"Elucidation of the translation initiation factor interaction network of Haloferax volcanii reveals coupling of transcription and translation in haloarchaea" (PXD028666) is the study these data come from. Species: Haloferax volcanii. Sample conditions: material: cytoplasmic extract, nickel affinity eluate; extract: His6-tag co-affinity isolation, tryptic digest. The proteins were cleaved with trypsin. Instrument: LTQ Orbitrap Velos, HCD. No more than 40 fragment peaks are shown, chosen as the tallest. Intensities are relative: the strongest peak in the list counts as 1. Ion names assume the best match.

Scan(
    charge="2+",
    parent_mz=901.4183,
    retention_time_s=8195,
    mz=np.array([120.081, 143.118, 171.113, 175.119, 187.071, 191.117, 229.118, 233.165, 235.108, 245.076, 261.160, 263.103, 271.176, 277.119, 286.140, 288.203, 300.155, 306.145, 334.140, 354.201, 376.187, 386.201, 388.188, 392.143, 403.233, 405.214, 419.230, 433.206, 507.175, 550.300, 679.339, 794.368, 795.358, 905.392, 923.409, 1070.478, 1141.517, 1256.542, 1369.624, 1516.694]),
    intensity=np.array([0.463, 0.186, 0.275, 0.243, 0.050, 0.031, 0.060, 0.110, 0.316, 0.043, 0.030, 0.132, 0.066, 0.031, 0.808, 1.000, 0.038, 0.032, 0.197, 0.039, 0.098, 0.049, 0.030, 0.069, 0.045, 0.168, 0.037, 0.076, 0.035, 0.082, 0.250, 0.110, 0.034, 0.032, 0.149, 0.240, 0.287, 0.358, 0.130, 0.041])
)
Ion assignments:
- y_1+ +R, 175.119
- y_2+ +I, 288.203
- y_3+ +D, 403.233
- y_4+ +F, 550.300
- y_5+ +E, 679.339
- y_6+ +D, 794.368
- y_7+ +E, 923.409
- y_8+ +F, 1070.478
- y_9+ +A, 1141.517
- y_10+ +D, 1256.542
- y_11+ +I, 1369.624
- y_12+ +F, 1516.694
- b_2+ +VA, 171.113
- b_3+ +D, 286.140
- b_4+ +F, 433.206
- y_2-NH3+, 271.176
- y_3-NH3+, 386.201
- y_7-H2O+, 905.392
- a_2+, 143.118
- a_4+, 405.214
- internal-AD, 187.071
- internal-ID, 229.118
- internal-FI-CO, 233.165
- internal-DF-CO, 235.108
- internal-ED, 245.076
- internal-FI, 261.160
- internal-DF, 263.103
- internal-FE, 277.119
- internal-IDA, 300.155
- internal-ADF, 334.140
- internal-DFI, 376.187
- internal-FED, 392.143
- internal-DEFD, 507.175
- Imm-F, 120.081
Suggested sequence: VADFIDAFEDEFDIR (confidence 99%)
PTMs: none | Elemental formula: C82H116N18O28 | Error: +0.8 ppm | Share of listed intensity explained: 97% | Cleavages seen: 13 of 14 | Source protein: Alanine dehydrogenase (ala, A0A6C0UNH3) | Order not shown by the fragments: V1-A2